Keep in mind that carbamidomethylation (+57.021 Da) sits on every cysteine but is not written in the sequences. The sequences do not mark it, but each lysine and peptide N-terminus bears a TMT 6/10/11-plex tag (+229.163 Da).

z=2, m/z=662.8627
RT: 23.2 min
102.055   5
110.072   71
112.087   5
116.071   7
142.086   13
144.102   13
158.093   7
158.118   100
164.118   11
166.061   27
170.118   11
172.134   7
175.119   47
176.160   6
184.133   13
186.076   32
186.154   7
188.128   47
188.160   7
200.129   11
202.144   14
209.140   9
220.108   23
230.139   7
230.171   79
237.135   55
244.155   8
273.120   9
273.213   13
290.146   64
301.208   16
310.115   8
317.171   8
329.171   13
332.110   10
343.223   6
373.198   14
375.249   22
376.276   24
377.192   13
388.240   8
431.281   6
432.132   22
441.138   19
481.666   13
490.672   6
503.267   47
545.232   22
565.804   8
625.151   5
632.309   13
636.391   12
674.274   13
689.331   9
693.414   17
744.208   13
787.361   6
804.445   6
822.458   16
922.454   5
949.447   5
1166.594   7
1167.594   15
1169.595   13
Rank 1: ASDEGPYK, probability 99%
Molecular formula: C53[13C]8H95N11[15N]2O19; Calculated monoisotopic mass: 1323.7076 Da; Precursor mass error: +2.4 ppm; Explained intensity: 23%; Cleavages seen: 6 of 7; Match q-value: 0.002; Source protein: Titin (Ttn, A2ASS6); Protein's organism: Mus musculus; Observed mass: 1323.711 Da; Specificity: one end was not made by the enzyme
Peak assignments:
ion	m/z
immonium E	102.055
whole tag	230.171
a(1)	273.213
b(1)	301.208
y(1)	376.276
b(2)	388.240
b(3)	503.267
b(4)	632.309
y(3)	636.391
b(5)	689.331
y(4)	693.414
y(5)-H2O	804.445
y(5)	822.458
b(7)	949.447

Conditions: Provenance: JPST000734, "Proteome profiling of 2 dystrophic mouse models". The biological material was derived from Mus musculus. Sample conditions: strain: C57BL/6 background; material: tibialis anterior muscle; health: mixed: healthy and Duchenne muscular dystrophy models; time: 80 weeks of age; multiplexed genotypes: wild type, mdx, mdx52 (3 mice each); fraction: IEF fraction 40. Digestion enzyme: trypsin. Instrument and fragmentation method: Q Exactive, HCD.